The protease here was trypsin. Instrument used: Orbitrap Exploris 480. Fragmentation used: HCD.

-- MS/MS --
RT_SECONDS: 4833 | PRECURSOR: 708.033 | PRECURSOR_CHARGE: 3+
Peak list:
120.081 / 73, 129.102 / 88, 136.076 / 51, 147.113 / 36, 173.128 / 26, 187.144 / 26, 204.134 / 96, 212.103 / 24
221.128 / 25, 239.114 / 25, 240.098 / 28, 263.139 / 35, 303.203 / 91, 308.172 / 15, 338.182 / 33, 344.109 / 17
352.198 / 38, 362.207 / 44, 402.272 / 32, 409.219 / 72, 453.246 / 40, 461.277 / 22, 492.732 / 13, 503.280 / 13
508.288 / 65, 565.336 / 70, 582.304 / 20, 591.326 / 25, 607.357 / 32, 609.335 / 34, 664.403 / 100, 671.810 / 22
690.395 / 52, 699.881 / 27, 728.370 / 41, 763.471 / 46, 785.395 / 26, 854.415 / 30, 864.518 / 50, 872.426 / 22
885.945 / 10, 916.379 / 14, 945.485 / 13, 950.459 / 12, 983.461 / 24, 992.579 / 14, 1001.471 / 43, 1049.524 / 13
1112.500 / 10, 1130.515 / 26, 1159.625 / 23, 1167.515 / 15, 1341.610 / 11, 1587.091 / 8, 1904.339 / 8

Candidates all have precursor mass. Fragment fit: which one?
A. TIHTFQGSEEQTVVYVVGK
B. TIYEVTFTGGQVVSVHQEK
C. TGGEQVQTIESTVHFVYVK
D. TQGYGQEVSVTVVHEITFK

Pick A, TIHTFQGSEEQTVVYVVGK. Ion matches (b and y): 17 for A, 2 for B, 2 for C and 1 for D.

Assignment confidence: confident
Annotation: Imm-F (120.08) | y1-H2O (129.10) | Imm-Y (136.08) | y1 (147.11) | a2 (187.14) | y2 (204.13) | internal HT (239.11) | internal VY (263.14) | y3 (303.20) | b3 (352.20) | internal VVY (362.21) | y4 (402.27) | b4 (453.25) | internal VVYV (461.28) | y5 (565.34) | b5-H2O (582.30) | y6 (664.40) | b6 (728.37) | y7 (763.47) | b7 (785.40) | b8-H2O (854.42) | y8 (864.52) | b8 (872.43) | y16 2+ (885.95) | b9-H2O (983.46) | y9 (992.58) | b9 (1001.47) | b10-H2O (1112.50) | b10 (1130.52) | b12-H2O (1341.61)